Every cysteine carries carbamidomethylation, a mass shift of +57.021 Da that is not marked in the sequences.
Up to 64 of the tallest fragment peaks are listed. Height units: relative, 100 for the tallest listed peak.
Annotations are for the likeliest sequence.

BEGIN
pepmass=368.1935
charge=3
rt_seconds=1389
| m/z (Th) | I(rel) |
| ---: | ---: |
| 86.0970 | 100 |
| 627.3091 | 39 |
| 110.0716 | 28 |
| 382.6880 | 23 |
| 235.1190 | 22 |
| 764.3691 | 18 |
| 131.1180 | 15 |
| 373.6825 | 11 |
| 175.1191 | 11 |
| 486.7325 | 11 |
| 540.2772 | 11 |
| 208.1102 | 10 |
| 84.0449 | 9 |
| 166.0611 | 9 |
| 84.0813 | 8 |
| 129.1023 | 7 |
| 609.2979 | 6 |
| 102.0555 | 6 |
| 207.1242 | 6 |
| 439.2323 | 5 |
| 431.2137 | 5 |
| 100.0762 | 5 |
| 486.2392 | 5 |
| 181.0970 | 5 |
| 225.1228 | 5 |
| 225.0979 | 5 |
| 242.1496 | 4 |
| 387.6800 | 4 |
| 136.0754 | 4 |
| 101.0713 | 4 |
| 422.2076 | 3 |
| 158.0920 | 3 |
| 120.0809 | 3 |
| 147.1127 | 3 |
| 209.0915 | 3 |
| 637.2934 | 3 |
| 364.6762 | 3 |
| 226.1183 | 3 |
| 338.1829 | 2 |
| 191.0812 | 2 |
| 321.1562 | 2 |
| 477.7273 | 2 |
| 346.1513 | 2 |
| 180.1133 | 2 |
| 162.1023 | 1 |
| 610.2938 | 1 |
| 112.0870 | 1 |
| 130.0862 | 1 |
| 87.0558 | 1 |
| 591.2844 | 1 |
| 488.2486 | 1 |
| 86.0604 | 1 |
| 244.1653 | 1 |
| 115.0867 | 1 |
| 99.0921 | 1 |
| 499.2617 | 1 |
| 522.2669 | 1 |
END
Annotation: 84.0449 is imm Q-NH3, 86.0970 is imm L/I, 101.0713 is imm Q, 110.0716 is imm H, 112.0870 is imm R-NH3, 136.0754 is imm Y, 158.0920 is y1-NH3, 175.1191 is y1, 207.1242 is internal-PH-CO, 225.0979 is internal-HS, 225.1228 is b2-NH3, 226.1183 is internal-QP, 235.1190 is internal-PH, 242.1496 is b2, 321.1562 is y2-NH3, 338.1829 is y2, 373.6825 is y6-H2O 2+, 382.6880 is y6 2+, 422.2076 is y3-NH3, 431.2137 is y7 2+, 439.2323 is y3, 486.2392 is y8-H2O 2+, 486.7325 is y8-NH3 2+, 522.2669 is y4-H2O, 540.2772 is y4, 609.2979 is y5-H2O, 627.3091 is y5, 764.3691 is y6
Putative peptide: IQPHSTTYR (confident, 99%)
Mods: none
Elemental formula: C48H75N15O15
Mass error: +1.8 ppm
Intensity explained: 77%
Bond coverage: 7 of 8

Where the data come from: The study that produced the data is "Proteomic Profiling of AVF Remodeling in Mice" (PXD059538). The sample was prepared from Mus musculus. Sample details: material: inferior vena cava tissue; time: postoperative day 7. Protease used: trypsin. Source instrument: Q Exactive HF.